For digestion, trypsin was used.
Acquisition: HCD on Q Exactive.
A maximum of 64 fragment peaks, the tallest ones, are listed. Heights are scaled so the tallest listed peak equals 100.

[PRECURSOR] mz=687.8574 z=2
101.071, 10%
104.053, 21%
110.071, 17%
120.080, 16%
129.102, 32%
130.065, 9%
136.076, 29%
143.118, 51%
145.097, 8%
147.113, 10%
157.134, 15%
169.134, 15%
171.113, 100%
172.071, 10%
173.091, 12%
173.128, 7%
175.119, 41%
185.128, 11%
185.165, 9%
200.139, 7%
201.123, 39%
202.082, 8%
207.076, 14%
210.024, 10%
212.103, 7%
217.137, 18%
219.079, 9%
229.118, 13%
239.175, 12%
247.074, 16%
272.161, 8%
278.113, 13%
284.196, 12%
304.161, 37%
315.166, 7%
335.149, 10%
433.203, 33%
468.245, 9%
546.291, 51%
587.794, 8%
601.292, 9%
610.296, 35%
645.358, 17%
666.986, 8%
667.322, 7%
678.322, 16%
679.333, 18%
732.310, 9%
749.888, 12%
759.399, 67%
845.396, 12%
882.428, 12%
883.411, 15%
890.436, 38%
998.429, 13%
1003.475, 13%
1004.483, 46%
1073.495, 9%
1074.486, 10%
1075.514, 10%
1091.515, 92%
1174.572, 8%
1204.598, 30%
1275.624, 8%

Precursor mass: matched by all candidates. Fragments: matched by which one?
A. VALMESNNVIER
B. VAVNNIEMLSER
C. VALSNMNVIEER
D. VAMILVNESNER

Option C.

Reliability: secure, 99%
Peaks accounted for:
* 171.113 = b2
* 1091.515 = y9
* 759.399 = y6
* 143.118 = a2
* 546.291 = y4
* 1004.483 = y8
* 175.119 = y1
* 201.123 = internal-LS
* 890.436 = y7
* 304.161 = y2
* 433.203 = y3
* 1204.598 = y10
* 104.053 = M immonium
* 645.358 = y5
* 157.134 = internal-AL-CO
* 284.196 = b3
* 185.128 = internal-AL
* 1074.486 = y9-NH3
* 468.245 = b5-NH3
* 1073.495 = y9-H2O
* 1275.624 = y11
* 272.161 = internal-ALS
* 202.082 = internal-SN
* 315.166 = internal-LSN
* 173.128 = internal-LS-CO